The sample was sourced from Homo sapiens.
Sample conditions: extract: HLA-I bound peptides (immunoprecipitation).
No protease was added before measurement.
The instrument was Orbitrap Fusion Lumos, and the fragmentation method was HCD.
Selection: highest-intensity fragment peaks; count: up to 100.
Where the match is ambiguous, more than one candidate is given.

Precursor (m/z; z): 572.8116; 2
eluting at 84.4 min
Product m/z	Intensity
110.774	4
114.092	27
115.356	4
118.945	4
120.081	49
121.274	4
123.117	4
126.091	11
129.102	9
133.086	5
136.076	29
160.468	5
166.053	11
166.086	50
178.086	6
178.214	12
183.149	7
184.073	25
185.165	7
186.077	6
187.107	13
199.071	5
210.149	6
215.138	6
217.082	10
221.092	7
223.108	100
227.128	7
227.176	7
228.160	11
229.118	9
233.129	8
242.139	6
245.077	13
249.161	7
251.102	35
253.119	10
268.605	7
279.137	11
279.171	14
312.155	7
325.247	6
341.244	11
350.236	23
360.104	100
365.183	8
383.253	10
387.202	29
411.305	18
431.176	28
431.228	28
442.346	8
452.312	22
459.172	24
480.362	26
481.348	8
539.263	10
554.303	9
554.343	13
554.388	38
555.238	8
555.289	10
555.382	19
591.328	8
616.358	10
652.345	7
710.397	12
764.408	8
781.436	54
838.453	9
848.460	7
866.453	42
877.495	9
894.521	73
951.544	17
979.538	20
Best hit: SYLARFQLF (99%)
Modified residues: none | Elemental formula: C56H81N13O13 | Monoisotopic mass: 1143.6077 Da | Bonds covered: 6 of 8 | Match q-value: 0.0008 | Taxon: Homo sapiens
Peak annotations:
a2	223.108
y7	894.521
y6	781.436
y1	166.086
imm(F)	120.081
b7	866.453
b2	251.102
imm(Y)	136.076
b8	979.538
a8	951.544
y2	279.171
y5	710.397
y4	554.303
a7	838.453
y7-NH3	877.495
b5	591.328
y6-NH3	764.408